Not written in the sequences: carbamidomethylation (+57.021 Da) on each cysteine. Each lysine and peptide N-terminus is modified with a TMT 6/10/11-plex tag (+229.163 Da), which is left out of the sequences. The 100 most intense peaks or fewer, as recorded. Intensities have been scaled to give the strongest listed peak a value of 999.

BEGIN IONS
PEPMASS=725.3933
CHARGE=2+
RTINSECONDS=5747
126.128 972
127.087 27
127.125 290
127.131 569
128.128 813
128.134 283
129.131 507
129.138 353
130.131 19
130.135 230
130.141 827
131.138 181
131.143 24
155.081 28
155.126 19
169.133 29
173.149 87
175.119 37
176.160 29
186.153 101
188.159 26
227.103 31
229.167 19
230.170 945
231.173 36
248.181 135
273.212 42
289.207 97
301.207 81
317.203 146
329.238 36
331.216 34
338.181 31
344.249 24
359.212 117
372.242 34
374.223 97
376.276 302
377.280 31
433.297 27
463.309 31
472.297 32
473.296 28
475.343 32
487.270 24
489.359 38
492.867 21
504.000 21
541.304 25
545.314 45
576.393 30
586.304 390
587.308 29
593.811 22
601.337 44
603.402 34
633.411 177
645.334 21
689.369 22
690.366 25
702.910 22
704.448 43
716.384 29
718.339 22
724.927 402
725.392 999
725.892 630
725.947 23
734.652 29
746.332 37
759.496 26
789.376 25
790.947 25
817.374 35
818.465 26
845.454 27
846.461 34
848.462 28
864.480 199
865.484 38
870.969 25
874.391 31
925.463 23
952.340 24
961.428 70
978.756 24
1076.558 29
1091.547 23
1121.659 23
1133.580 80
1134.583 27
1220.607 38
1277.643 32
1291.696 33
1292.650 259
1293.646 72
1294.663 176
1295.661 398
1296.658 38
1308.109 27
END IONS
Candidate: SGPDCAGSLK
Assignment confidence: very strong, 99%
PTMs: only the fixed ones
Monoisotopic mass: 1448.7699 Da
Bonds covered: 8 of 9
Protein: Synaptopodin-2 (SYNPO2, Q9UMS6)
Protein positions: 148-157
Order not fixed by the main ion series: P3-D4
Assigned peaks: 126.13 is tag reporter | 127.13 is tag reporter | 127.13 is tag reporter | 128.13 is tag reporter | 128.13 is tag reporter | 129.13 is tag reporter | 129.14 is tag reporter | 130.13 is tag reporter | 130.14 is tag reporter | 130.14 is tag reporter | 131.14 is tag reporter | 131.14 is tag reporter | 230.17 is whole tag | 231.17 is whole tag isotope | 289.21 is a1 | 317.20 is b1 | 374.22 is b2 | 376.28 is y1 | 377.28 is y1 isotope | 489.36 is y2 | 576.39 is y3 | 586.30 is b4 | 587.31 is b4 isotope | 633.41 is y4 | 704.45 is y5 | 716.38 is p-H2O^2 | 718.34 is a5 | 725.39 is p^2 | 725.89 is p^2 isotope | 746.33 is b5 | 789.38 is a6 | 817.37 is b6 | 846.46 is y6-H2O | 864.48 is y6 | 865.48 is y6 isotope | 874.39 is b7 | 961.43 is b8 | 1076.56 is y8 | 1133.58 is y9 | 1134.58 is y9 isotope

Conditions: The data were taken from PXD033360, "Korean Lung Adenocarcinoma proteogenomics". The biological source of the sample is Homo sapiens. Experimental condition: material: lung tissue; clinical group: never-smoker lung adenocarcinoma without EGFR or ALK alteration; extract: tryptic peptides, high-pH reversed-phase fraction, global proteome; fraction: 10. The peptides result from digestion with trypsin. Peptides were fragmented with HCD and the spectra were recorded on Q Exactive.